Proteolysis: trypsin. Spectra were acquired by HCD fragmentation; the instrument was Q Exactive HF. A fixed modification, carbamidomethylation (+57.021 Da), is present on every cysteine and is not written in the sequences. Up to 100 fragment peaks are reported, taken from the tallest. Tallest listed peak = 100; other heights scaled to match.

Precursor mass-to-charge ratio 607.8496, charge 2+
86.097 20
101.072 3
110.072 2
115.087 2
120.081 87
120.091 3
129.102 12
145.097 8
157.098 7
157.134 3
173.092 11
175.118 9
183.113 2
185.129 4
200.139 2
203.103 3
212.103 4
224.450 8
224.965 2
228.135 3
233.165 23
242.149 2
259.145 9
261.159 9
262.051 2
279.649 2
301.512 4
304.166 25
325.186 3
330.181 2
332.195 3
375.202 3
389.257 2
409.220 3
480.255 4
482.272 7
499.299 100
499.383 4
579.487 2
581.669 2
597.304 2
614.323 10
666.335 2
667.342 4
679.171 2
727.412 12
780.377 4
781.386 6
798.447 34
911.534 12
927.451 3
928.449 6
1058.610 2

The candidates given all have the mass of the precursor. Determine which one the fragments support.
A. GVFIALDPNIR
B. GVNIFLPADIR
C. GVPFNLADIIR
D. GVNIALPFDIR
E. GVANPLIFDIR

A: GVFIALDPNIR. Matched b and y ions stand at 9 for A, 3 for B, 3 for C, 3 for D and 5 for E.

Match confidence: 99%
Peak annotations:
86.097 → Imm-L/I
120.081 → Imm-F
129.102 → a2+
157.098 → b2+
157.134 → int IA-CO
175.118 → y1+
185.129 → int IA
200.139 → int NI-CO
212.103 → int PN
228.135 → int NI
233.165 → int FI-CO
261.159 → int FI
304.166 → b3+
325.186 → int PNI
332.195 → int FIA
482.272 → y4-NH3+
499.299 → y4+
597.304 → y5-NH3+
614.323 → y5+
727.412 → y6+
798.447 → y7+
911.534 → y8+
1058.610 → y9+